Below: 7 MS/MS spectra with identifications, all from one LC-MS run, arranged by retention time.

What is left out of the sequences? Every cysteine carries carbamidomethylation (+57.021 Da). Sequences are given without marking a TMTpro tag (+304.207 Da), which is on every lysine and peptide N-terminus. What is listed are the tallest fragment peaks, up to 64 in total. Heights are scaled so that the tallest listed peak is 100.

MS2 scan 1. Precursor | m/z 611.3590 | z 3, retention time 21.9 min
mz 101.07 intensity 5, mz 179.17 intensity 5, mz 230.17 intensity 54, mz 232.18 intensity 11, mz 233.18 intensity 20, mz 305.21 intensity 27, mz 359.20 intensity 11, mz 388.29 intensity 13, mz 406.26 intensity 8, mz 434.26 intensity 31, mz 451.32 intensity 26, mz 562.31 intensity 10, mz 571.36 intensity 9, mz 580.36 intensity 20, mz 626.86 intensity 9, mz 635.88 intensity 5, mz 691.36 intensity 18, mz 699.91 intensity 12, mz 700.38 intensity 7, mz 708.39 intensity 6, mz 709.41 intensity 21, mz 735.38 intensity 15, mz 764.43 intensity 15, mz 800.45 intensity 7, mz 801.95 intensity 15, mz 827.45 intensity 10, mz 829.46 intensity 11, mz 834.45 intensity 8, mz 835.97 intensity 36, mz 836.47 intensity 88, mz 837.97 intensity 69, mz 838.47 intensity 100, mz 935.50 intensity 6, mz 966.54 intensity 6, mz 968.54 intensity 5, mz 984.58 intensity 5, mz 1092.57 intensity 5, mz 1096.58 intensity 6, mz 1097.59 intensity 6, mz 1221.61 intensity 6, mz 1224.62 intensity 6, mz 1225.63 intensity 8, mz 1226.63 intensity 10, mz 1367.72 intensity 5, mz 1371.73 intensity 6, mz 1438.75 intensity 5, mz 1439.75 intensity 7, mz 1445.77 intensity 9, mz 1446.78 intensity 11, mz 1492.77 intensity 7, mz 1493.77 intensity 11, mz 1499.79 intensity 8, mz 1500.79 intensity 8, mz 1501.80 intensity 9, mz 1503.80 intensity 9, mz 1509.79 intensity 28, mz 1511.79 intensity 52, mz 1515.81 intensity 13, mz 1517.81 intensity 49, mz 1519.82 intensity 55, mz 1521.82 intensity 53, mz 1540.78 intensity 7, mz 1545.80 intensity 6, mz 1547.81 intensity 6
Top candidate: EQEKEEK
Reliability: fairly confident
Precursor error: +2.3 ppm; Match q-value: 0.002; From protein: Hepatoma-derived growth factor-related protein 2 (HDGFL2, Q7Z4V5); Measured neutral mass: 1831.055 Da
Fragment ions: 434.26 b1 | 305.21 tag ion | 451.32 y1 | 709.41 y3 | 580.36 y2 | 691.36 b3 | 699.91 y6^2+ | 562.31 b2 | 626.86 b5^2+ | 571.36 y4^2+ | 406.26 a1 | 101.07 Q immonium | 635.88 y5^2+

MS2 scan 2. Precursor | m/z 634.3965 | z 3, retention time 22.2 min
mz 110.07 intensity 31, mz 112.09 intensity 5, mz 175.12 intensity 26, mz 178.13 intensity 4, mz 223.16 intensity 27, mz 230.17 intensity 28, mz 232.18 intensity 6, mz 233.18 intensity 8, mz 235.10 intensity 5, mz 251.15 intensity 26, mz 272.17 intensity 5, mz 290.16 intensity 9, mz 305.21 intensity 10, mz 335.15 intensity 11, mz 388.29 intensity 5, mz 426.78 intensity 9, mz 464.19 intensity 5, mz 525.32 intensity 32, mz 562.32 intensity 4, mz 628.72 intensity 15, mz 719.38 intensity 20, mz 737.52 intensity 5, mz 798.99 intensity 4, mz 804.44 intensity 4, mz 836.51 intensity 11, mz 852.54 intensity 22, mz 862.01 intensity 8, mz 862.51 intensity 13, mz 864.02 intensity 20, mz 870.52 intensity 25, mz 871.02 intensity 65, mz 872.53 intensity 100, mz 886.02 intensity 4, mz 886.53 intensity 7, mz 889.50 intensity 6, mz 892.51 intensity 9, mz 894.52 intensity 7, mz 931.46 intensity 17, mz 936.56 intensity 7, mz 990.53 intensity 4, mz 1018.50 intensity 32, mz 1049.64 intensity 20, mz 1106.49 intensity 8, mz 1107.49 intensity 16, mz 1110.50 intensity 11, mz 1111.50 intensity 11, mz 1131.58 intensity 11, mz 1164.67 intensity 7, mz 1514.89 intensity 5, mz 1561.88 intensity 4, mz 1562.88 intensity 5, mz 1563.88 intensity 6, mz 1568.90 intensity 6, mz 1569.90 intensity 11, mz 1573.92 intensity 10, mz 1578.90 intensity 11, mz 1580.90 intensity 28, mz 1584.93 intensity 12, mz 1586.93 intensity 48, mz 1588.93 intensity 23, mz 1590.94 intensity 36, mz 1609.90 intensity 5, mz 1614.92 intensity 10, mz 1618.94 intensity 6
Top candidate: KDISQNKR
Reliability: fairly confident
Precursor error: +0.0 ppm; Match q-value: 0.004; Measured neutral mass: 1900.168 Da
Fragment ions: 525.32 y6^2+ | 175.12 y1 | 852.54 b2 | 1049.64 y6 | 628.72 prec-NH3^3+ | 305.21 tag ion | 426.78 b2^2+ | 936.56 y5 | 1164.67 y7 | 737.52 b1 | 112.09 R-NH3 immonium

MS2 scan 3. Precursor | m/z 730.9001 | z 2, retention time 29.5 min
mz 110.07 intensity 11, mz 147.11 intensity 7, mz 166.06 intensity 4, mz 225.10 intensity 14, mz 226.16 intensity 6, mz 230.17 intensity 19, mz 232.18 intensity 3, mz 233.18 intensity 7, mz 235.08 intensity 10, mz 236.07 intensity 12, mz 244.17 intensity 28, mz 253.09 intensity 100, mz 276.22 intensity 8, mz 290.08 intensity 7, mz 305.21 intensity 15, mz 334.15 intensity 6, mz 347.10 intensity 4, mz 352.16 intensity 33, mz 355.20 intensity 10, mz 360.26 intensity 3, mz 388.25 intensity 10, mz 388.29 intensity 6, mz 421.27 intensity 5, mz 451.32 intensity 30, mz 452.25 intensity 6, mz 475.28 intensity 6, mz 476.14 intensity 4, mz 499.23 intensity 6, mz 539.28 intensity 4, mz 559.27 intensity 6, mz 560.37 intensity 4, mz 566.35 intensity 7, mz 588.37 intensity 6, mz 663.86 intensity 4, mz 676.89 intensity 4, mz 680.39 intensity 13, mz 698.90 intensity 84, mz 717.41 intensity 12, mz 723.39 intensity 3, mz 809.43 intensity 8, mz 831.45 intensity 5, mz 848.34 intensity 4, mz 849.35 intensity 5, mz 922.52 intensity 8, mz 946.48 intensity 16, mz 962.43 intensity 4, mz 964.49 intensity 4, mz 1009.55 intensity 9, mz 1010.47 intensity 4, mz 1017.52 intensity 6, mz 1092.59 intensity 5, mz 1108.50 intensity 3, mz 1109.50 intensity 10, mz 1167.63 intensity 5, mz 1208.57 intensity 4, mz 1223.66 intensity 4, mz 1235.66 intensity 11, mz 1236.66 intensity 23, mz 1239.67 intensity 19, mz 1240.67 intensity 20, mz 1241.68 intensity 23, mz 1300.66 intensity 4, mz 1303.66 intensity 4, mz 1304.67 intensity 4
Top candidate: M[+15.9949]SLENDK
Reliability: fairly confident
Precursor error: +1.3 ppm; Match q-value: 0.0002; From protein: ATP-dependent RNA helicase DHX29 (DHX29, Q7Z478); Measured neutral mass: 1459.786 Da
Fragment ions: 698.90 prec-CH4SO^2+ | 451.32 y1 | 946.48 b6-CH4SO | 305.21 tag ion | 680.39 y3 | 717.41 b4-CH4SO | 1009.55 y6 | 809.43 y4 | 922.52 y5 | 566.35 y2 | 452.25 b1 | 588.37 b3-CH4SO | 475.28 b2-CH4SO | 831.45 b5-CH4SO | 1010.47 b6 | 539.28 b2

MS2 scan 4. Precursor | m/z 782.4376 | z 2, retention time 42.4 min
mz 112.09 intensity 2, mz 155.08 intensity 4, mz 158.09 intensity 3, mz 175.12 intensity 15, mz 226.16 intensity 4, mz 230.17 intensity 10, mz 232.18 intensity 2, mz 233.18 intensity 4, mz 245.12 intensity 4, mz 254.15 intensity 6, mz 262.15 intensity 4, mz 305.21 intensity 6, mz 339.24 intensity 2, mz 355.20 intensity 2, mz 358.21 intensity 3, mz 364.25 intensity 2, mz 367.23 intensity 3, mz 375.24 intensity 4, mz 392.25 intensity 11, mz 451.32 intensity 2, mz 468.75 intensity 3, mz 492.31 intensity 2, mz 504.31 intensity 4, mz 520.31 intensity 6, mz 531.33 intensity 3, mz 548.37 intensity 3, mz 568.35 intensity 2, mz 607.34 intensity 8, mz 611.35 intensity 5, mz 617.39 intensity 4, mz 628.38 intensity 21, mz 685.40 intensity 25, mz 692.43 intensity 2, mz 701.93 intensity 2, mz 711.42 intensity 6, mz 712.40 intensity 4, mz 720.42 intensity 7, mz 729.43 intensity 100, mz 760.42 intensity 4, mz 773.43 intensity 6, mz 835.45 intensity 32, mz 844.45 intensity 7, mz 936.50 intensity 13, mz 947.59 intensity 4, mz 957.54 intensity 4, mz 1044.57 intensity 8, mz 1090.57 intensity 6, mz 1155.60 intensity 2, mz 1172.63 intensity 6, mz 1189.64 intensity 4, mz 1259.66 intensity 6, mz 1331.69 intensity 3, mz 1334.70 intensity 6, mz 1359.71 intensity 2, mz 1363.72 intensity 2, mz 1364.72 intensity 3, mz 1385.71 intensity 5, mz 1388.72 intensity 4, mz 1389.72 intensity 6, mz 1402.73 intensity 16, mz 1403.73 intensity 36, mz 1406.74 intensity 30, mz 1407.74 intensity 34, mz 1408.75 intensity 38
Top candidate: SQSIDTPGVISR
Reliability: confident
Precursor error: +1.1 ppm; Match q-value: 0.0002; From protein: Paired amphipathic helix protein Sin3a (SIN3A, Q96ST3); Measured neutral mass: 1562.861 Da
Fragment ions: 729.43 y7 | 835.45 b5 | 628.38 y6 | 175.12 y1 | 936.50 b6 | 392.25 b1 | 607.34 b3 | 1044.57 y10 | 844.45 y8 | 720.42 b4 | 254.15 int PGV | 711.42 y7-H2O | 520.31 b2 | 305.21 tag ion | 773.43 prec-H2O^2+ | 1172.63 y11 | 1090.57 b8 | 611.35 y6-NH3 | 245.12 y2-NH3 | 262.15 y2 | 155.08 int PG | 1189.64 b9 | 957.54 y9 | 375.24 y3 | 712.40 y7-NH3 | 367.23 int PGVI | 358.21 y3-NH3 | 158.09 y1-NH3 | 531.33 y5 | 364.25 a1 | 112.09 R-NH3 immonium | 492.31 a2 | 355.20 int TPGV | 692.43 a4 | 1155.60 y11-NH3

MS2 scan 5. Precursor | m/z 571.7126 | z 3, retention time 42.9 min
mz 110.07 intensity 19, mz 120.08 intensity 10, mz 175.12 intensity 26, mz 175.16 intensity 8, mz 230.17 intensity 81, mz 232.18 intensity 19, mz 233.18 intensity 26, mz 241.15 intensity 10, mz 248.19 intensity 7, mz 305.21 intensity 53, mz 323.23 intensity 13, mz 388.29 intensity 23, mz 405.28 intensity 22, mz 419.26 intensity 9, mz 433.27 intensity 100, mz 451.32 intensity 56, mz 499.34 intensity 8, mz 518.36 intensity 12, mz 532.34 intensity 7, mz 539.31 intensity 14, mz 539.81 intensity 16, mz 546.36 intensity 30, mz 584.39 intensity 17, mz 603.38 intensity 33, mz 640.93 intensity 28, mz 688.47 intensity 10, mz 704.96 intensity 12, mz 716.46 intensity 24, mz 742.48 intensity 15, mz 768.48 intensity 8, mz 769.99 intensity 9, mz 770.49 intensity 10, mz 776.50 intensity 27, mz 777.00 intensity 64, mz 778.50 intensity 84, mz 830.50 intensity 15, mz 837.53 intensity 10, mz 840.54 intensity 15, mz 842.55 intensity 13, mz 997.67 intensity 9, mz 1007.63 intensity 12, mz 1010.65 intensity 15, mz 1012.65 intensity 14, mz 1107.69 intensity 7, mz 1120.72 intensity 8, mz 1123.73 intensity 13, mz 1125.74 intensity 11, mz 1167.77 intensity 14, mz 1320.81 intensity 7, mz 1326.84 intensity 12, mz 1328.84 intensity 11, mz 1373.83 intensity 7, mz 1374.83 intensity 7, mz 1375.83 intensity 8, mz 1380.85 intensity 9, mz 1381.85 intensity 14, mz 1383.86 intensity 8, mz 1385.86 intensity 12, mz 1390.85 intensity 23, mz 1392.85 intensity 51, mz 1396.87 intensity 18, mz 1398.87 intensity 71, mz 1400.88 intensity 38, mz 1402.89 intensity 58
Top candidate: QIGINKK
Reliability: confident
Precursor error: +1.7 ppm; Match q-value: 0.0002; From protein: ESF1 homolog (ESF1, Q9H501); Measured neutral mass: 1712.116 Da
Fragment ions: 433.27 b1 | 451.32 y1 | 305.21 tag ion | 603.38 b3 | 546.36 b2 | 640.93 y6^2+ | 716.46 b4 | 405.28 a1 | 584.39 y5^2+ | 830.50 b5 | 1167.77 y5 | 518.36 a2 | 688.47 a4 | 997.67 y3 | 499.34 y3^2+

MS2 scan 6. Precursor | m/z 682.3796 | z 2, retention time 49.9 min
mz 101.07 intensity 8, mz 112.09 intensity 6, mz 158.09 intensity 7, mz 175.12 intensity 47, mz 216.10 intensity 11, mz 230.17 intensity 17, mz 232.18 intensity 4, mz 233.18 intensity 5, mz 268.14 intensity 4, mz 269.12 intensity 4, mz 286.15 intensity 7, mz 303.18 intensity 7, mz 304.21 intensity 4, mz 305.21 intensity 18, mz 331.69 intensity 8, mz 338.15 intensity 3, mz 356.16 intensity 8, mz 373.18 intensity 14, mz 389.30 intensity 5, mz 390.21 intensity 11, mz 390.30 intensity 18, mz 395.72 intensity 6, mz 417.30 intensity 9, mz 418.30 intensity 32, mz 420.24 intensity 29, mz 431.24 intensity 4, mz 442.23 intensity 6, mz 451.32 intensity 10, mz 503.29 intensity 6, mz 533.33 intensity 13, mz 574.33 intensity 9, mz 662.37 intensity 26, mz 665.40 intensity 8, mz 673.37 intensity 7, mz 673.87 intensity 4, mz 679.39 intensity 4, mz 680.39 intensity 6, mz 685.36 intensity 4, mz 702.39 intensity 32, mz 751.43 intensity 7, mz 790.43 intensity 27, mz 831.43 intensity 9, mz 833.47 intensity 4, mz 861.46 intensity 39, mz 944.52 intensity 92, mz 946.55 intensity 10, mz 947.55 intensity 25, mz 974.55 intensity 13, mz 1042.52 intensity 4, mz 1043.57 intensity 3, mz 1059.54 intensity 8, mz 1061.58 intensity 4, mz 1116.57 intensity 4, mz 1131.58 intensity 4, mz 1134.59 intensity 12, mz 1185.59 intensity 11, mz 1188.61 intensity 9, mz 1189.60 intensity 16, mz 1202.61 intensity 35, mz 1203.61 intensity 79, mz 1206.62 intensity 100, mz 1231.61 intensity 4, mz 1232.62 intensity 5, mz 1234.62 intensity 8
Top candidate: DLEQAISQR
Reliability: confident
Precursor error: +1.4 ppm; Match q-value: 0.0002; From protein: Transcription factor p65 (RELA, Q04206); Measured neutral mass: 1362.745 Da
Fragment ions: 944.52 y8 | 175.12 y1 | 861.46 b5 | 702.39 y6 | 420.24 b1 | 790.43 b4 | 662.37 b3 | 305.21 tag ion | 373.18 y3-NH3 | 533.33 b2 | 974.55 b6 | 390.21 y3 | 216.10 int SQ | 946.55 a6 | 574.33 y5 | 831.43 y7 | 101.07 Q immonium | 286.15 y2-NH3 | 158.09 y1-NH3 | 303.18 y2 | 673.37 prec-H2O^2+ | 503.29 y4 | 112.09 R-NH3 immonium | 442.23 int LEQA | 833.47 a5 | 673.87 prec-NH3^2+ | 685.36 y6-NH3 | 1061.58 b7 | 1043.57 b7-H2O

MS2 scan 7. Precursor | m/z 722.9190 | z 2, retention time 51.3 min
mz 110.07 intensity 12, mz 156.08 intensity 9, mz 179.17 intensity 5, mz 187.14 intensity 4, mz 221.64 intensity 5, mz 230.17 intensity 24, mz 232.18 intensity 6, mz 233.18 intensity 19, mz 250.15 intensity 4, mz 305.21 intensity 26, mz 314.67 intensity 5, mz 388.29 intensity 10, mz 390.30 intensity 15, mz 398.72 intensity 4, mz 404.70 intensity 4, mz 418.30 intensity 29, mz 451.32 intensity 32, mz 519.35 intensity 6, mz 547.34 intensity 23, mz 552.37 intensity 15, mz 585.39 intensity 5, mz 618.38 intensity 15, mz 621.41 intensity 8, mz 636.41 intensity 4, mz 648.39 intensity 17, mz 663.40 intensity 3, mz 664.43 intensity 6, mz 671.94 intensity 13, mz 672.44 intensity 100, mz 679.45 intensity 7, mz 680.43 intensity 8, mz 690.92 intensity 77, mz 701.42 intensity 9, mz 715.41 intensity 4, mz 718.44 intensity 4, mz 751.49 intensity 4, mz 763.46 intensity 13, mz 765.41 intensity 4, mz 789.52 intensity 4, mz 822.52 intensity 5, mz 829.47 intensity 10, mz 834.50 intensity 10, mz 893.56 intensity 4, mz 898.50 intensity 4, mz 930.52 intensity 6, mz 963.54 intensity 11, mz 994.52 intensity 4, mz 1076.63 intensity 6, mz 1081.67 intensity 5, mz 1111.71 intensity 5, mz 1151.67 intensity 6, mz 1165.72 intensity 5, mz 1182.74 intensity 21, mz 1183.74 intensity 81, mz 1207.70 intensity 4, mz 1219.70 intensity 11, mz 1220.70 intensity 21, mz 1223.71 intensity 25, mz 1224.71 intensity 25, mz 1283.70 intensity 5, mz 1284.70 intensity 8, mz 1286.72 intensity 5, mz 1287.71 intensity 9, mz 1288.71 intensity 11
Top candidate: LEAM[+15.9949]QTK
Reliability: confident
Precursor error: -1.2 ppm; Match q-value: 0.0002; From protein: Probable ATP-dependent RNA helicase DDX41 (DDX41, Q9UJV9); Measured neutral mass: 1443.823 Da
Fragment ions: 690.92 prec-CH4SO^2+ | 451.32 y1 | 418.30 b1 | 305.21 tag ion | 547.34 b2 | 552.37 y2 | 618.38 b3 | 390.30 a1 | 763.46 y4-CH4SO | 963.54 y6-CH4SO | 829.47 b5-CH4SO | 834.50 y5-CH4SO | 701.42 b4-CH4SO | 680.43 y3 | 519.35 a2 | 930.52 b6-CH4SO | 765.41 b4 | 898.50 y5 | 994.52 b6 | 663.40 y3-NH3

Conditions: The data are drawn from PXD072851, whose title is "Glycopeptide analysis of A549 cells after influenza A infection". The sample: organism: Homo sapiens; influenza A virus; strain: A549; material: cells; fraction: F14. Proteins were cut into peptides with trypsin. The fragmentation method was HCD.